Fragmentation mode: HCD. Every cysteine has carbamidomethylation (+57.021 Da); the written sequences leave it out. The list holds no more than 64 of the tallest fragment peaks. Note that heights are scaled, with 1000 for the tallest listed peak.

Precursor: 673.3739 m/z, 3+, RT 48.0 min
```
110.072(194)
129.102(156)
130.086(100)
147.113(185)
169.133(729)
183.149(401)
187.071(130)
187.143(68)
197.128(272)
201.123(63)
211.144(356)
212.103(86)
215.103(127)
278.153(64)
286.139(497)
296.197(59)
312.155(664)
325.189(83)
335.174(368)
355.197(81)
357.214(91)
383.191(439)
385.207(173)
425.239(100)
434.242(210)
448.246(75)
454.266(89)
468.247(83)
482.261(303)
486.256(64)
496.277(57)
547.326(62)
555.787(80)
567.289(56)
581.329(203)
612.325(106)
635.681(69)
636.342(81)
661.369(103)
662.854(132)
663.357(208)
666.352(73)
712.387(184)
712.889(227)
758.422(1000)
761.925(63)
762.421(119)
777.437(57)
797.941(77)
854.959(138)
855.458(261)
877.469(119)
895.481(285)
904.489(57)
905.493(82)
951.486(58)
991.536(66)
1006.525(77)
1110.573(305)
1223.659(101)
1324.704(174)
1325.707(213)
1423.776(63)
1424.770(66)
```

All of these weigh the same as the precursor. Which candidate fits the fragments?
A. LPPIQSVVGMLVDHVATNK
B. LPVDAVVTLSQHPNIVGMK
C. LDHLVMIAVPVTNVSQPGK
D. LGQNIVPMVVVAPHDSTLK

B.

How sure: 99%
Marked peaks: 758.42 is y_7 | 169.13 is internal PV-CO | 312.16 is internal PVD | 286.14 is internal VDA | 383.19 is internal PVDA | 183.15 is a_2 | 335.17 is y_3 | 211.14 is b_2 | 1110.57 is y_10 | 482.26 is internal PVDAV | 895.48 is y_8 | 197.13 is internal PV | 855.46 is y_16²⁺ iso1 | 712.89 is y_13²⁺ iso1 | 1325.71 is y_12 iso1 | 434.24 is y_4 | 663.36 is y_12²⁺ iso1 | 581.33 is internal PVDAVV | 110.07 is Imm-H | 147.11 is y_1 | 712.39 is y_13²⁺ | 1324.70 is y_12 | 385.21 is internal VDAV | 129.10 is y_1-H2O | 854.96 is y_16²⁺ | 662.85 is y_12²⁺ | 187.07 is internal DA | 215.10 is internal VD | 661.37 is y_6 | 1223.66 is y_11 | 130.09 is y_1-NH3 | 425.24 is b_4 | 212.10 is internal PN | 325.19 is internal PNI | 555.79 is y_10²⁺ | 448.25 is y_8²⁺ | 635.68 is y_18³⁺ | 1424.77 is y_13 iso1 | 278.15 is y_2 | 201.12 is internal VT | 1423.78 is y_13 | 761.93 is y_14²⁺ | 547.33 is y_5 | 904.49 is y_17²⁺ | 496.28 is b_5